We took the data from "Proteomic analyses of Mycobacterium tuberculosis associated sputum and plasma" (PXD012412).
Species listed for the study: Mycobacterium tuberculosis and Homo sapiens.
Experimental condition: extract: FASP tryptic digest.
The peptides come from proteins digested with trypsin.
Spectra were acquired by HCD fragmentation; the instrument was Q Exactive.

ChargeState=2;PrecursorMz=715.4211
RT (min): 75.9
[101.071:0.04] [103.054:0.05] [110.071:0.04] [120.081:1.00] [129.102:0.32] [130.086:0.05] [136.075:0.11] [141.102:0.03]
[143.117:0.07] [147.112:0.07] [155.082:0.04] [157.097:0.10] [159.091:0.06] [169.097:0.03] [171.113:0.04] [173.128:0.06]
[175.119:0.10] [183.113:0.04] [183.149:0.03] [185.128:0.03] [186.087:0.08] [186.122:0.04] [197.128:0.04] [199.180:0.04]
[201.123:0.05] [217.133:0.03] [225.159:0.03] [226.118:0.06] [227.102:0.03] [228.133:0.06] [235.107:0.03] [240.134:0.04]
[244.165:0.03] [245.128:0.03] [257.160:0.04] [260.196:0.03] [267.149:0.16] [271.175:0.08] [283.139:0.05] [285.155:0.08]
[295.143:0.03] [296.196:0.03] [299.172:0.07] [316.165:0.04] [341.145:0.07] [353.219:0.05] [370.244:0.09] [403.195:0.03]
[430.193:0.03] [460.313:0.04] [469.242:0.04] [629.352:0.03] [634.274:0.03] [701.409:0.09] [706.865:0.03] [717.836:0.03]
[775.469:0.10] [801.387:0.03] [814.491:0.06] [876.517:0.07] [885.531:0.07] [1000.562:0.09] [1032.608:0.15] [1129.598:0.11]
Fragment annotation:
147.11	y_1+ +K
260.20	y_2+ +L
460.31	y_4+ +SI
775.47	y_7+ +PFA
876.52	y_8+ +T
1032.61	y_10+ +GV
157.10	b_2+ +VG
228.13	b_3+ +A
285.16	b_4+ +G
130.09	y_1-NH3+
129.10	a_2+
257.16	a_4+
143.12	int(GI-CO)
171.11	int(GI)
173.13	int(VT-CO)
183.11	int(VT-H2O)
186.09	int(GAG)
201.12	int(VT)
217.13	int(PF-CO)
245.13	int(PF)
299.17	int(GAGI)
316.17	int(PFA)
403.20	int(PFAS)
120.08	F immonium
Shortlist:
- VGAGIGVTPFASILK: 99%
Formula: C67H112N16O18
Mass error: -4.5 ppm
Backbone bonds with an ion: 9 of 14
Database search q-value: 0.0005
Peptide ends: one end was not made by the enzyme